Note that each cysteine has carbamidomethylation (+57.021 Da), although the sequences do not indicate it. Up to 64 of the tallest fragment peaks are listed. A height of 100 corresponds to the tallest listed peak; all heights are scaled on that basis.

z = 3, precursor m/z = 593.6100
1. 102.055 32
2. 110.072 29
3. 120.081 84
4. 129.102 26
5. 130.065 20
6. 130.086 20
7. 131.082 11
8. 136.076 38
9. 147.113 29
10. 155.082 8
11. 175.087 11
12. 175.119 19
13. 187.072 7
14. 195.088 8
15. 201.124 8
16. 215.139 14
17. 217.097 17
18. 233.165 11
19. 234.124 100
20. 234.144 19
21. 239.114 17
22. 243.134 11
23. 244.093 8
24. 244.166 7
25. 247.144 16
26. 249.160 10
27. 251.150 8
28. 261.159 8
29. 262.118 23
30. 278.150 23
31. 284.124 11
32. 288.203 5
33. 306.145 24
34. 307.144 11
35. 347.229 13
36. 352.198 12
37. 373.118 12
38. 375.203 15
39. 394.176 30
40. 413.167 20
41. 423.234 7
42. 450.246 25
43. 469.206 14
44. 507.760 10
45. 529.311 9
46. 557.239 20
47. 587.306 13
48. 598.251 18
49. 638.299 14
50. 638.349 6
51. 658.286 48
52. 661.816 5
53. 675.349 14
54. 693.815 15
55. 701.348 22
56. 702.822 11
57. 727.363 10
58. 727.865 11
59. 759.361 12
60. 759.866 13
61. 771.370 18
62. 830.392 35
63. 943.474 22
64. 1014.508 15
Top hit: NFLENM[Oxidation]ALENHGFAR (probable)
Molecular formula: C77H115N23O24S
Error: -7.0 ppm
Share of listed intensity explained: 45%
Protein match: Inter-alpha-trypsin inhibitor heavy chain H3 (ITIH3, Q06033)
Position in protein: 434-448
Organism: Homo sapiens
Measured neutral mass: 1777.808 Da
Residues whose order the peaks leave open: N1-F2, N5-M6, F13-A14
Explained peaks: 102.06 immonium E, 110.07 immonium H, 120.08 immonium F, 175.12 y1+, 234.12 a2+, 262.12 b2+, 375.20 b3+, 450.25 y4+, 507.76 y9++, 587.31 y5+, 638.30 y11++, 693.82 b12++, 701.35 y6+, 702.82 y12++, 727.36 y13-CH4SO++, 727.87 y13-CH4SO++ isotope, 759.36 y13++, 759.87 y13++ isotope, 830.39 y7+, 943.47 y8+, 1014.51 y9+

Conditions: Species of origin: Homo sapiens. The sample: extract: depleted plasma, basic reversed-phase peptide fraction; fraction: 4. Ion dissociation was performed by HCD.